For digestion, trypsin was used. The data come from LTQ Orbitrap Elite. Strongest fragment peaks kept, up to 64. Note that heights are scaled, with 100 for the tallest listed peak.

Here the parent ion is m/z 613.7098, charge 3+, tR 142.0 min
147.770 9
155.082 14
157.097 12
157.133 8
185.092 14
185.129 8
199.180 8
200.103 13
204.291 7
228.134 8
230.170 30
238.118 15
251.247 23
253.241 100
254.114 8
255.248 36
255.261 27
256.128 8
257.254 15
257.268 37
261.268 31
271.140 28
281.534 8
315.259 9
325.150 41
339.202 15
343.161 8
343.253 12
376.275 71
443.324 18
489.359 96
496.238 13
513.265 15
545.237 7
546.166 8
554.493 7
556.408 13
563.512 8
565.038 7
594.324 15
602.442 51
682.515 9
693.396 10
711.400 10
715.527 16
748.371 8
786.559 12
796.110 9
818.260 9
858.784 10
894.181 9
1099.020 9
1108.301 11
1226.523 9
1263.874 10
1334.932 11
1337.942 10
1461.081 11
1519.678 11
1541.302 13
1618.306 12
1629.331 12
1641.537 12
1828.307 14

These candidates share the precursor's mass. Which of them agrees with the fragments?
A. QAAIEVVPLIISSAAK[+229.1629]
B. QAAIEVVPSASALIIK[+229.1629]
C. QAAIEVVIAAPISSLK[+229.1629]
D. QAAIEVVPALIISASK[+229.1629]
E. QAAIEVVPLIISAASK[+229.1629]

Option: B; peptide: QAAIEVVPSASALIIK[+229.1629]. Matches among the b and y ions: 5 for A, 9 for B, 6 for C, 5 for D and 5 for E.

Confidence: 99%
Fragment annotation: 200.103 -> b2, 230.170 -> whole tag, 238.118 -> int PSA-H2O, 254.114 -> b3-NH3, 256.128 -> int PSA, 271.140 -> b3, 343.161 -> int PSAS, 376.275 -> y1, 489.359 -> y2, 496.238 -> b5-NH3, 513.265 -> b5, 594.324 -> b6-H2O, 602.442 -> y3, 693.396 -> b7-H2O, 711.400 -> b7, 715.527 -> y4, 786.559 -> y5